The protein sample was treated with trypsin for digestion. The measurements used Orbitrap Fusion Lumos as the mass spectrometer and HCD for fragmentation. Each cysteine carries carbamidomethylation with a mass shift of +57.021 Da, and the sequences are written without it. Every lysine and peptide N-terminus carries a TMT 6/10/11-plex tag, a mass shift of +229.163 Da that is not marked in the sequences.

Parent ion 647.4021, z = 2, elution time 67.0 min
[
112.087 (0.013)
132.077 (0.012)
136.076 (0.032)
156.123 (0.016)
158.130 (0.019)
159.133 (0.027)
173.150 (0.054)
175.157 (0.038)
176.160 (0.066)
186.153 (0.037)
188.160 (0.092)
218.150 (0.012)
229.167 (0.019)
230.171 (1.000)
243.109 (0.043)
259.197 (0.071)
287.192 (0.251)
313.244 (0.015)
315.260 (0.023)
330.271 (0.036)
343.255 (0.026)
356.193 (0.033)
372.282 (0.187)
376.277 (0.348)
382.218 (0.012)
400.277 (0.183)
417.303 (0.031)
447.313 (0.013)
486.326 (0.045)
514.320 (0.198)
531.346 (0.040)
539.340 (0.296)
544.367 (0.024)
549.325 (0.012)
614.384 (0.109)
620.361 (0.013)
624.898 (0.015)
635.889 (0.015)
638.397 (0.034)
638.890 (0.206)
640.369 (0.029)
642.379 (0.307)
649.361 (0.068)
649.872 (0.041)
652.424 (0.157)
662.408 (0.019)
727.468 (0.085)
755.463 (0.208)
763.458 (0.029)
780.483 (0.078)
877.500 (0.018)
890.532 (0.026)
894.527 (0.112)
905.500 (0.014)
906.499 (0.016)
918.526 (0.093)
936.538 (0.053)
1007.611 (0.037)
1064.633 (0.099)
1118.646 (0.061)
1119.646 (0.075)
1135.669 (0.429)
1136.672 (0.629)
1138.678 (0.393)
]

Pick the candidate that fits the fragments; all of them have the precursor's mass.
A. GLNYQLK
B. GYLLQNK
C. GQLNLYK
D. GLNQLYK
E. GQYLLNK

Answer: D
Matched ions (b and y): 8 for A, 4 for B, 8 for C, 12 for D and 4 for E.

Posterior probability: 99%
Interpreted peaks: {"136.076": "immonium Y", "230.171": "cleaved tag", "243.109": "NQ internal", "259.197": "a1", "287.192": "b1", "356.193": "LNQ internal", "372.282": "a2", "376.277": "y1", "400.277": "b2", "486.326": "a3", "514.320": "b3", "539.340": "y2", "614.384": "a4", "638.397": "precursor-H2O++", "638.890": "precursor-NH3++", "642.379": "b4", "652.424": "y3", "727.468": "a5", "755.463": "b5", "763.458": "y4-NH3", "780.483": "y4", "877.500": "y5-NH3", "890.532": "a6", "894.527": "y5", "918.526": "b6", "1007.611": "y6"}